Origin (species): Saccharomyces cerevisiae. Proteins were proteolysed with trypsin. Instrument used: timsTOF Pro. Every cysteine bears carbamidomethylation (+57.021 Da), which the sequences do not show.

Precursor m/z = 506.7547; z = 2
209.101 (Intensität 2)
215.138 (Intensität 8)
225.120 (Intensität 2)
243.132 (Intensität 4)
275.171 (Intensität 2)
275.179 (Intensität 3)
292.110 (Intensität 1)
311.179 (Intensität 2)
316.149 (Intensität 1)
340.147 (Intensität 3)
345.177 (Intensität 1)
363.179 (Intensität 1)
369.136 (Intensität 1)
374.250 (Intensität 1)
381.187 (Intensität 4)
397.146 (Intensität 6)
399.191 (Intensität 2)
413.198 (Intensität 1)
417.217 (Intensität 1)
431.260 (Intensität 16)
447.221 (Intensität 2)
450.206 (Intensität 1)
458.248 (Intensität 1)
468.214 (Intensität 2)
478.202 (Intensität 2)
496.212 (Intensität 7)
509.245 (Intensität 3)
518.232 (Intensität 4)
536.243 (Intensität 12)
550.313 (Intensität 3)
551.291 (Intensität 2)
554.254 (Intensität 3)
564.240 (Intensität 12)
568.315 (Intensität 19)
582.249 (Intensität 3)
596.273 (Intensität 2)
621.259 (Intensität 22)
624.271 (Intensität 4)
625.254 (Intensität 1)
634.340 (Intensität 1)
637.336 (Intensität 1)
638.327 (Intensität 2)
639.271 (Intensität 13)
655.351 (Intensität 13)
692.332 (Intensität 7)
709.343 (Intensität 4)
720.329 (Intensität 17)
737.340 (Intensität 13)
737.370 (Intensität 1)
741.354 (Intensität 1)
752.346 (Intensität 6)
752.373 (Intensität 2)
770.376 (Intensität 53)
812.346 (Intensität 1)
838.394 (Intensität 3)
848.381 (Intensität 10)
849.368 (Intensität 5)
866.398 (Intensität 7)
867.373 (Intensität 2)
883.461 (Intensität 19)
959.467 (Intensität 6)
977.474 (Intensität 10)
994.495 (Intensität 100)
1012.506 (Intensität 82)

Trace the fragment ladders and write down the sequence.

The precursor at m/z 506.7547, charge 2+, has a neutral mass of 1011.495 Da.

Beginning at water plus a proton (19.018), read the y ions from the C-terminus:
y2 275.171: +256.153 = perhaps K + Q (order unknown)
y 431.260: +156.089 = perhaps R, or G + V (order unknown)
y 568.315: +137.055 = H
y 655.351: +87.036 = S
y 770.376: +115.025 = D
y 883.461: +113.085 = L/I
Remainder from the last y ion to MH+: 129.04 = E

b ladder (N-terminus first), start = proton (1.007):
b2 243.132: +242.125 = perhaps E + L/I, or K + N (order unknown)
b 582.249: +339.117 = a stretch of undetermined residues
b 639.271: +57.022 = G
b 866.398: +227.127 = perhaps A + R, or L/I + N, or Q + V (order unknown)
Remainder from the last b ion to MH+ minus water: 128.09 = K

Across the two ladders, b 639.271 to the complement of y 275.171: 99.07 = V
Across the two ladders, b 866.398 to the complement of y 275.171: 128.06 = Q

matched_peptide = ELDSHGVQK; calculated_mass = 1011.499 Da. Telling L from I takes more than these masses.

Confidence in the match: near certain
Fragment ions:
1012.506  prec
770.376  y7
621.259  b6-H2O
568.315  y5
883.461  y8
720.329  b7-H2O
431.260  y4
655.351  y6
639.271  b6
564.240  b5-H2O
848.381  b8-H2O
215.138  a2
866.398  b8
397.146  int DSHG
849.368  b8-NH3
243.132  b2
381.187  int SHGV
582.249  b5
554.254  a5
340.147  b3-H2O
638.327  y6-NH3
275.171  y2
752.373  y7-H2O
551.291  y5-NH3
225.120  b2-H2O
316.149  int LDS
637.336  y6-H2O